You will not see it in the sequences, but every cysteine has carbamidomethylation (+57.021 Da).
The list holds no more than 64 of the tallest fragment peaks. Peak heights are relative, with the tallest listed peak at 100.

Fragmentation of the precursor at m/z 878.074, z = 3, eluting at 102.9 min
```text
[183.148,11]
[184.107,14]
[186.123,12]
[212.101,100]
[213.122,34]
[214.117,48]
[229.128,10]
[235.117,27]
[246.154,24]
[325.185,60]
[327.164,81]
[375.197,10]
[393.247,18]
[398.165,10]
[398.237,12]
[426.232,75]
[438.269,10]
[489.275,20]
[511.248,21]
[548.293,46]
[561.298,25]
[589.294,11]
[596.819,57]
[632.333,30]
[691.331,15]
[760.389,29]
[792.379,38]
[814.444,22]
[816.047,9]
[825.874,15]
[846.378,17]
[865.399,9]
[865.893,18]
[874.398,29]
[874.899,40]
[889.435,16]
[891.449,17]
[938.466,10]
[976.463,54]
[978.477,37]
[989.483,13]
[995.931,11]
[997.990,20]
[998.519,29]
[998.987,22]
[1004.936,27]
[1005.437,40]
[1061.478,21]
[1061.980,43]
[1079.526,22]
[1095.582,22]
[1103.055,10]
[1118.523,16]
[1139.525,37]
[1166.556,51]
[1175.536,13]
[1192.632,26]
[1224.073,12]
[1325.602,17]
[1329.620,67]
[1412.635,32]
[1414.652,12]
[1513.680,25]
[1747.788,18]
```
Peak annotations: [(246.15, "y2"), (375.20, "y3"), (561.30, "y5"), (632.33, "y6"), (760.39, "y7"), (889.44, "y8"), (976.46, "y9"), (1139.53, "y10"), (1325.60, "y11"), (1412.64, "y12"), (1513.68, "y13"), (825.87, "y14²⁺"), (1747.79, "y15"), (874.40, "y15²⁺"), (1004.94, "y17²⁺"), (1061.48, "y18²⁺"), (816.05, "y21³⁺"), (398.17, "b4"), (511.25, "b5"), (229.13, "y2-NH3"), (865.40, "y15-H2O²⁺"), (865.89, "y15-NH3²⁺"), (995.93, "y17-H2O²⁺"), (325.19, "PNL internal"), (438.27, "PNLI internal"), (874.90, "y15²⁺ isotope"), (1005.44, "y17²⁺ isotope"), (1061.98, "y18²⁺ isotope")]
Candidate peptides:
1) DAPNLICTPHTSWYSEQASVEAR: 0.99
Molecular formula: C113H170N32O39S
Calculated mass: 2631.2024 Da
Bond coverage: 17 of 22
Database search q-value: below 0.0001
Probable second peptide in the scan: GPNQGPHGTPQKPQQNQSLPIIPPPSPGPALTMK (4+, m/z 878.21): y8 814.44, b9 846.38, y11 1095.58, y12 1192.63

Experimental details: The material is from Sparus aurata. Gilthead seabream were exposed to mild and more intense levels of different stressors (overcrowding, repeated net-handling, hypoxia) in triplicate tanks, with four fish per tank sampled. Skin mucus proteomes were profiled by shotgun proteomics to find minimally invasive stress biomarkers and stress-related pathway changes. Experimental condition: material: skin mucus; treatment: repeated net-handling. Protease for the digest: trypsin. The peptides were measured on Q Exactive.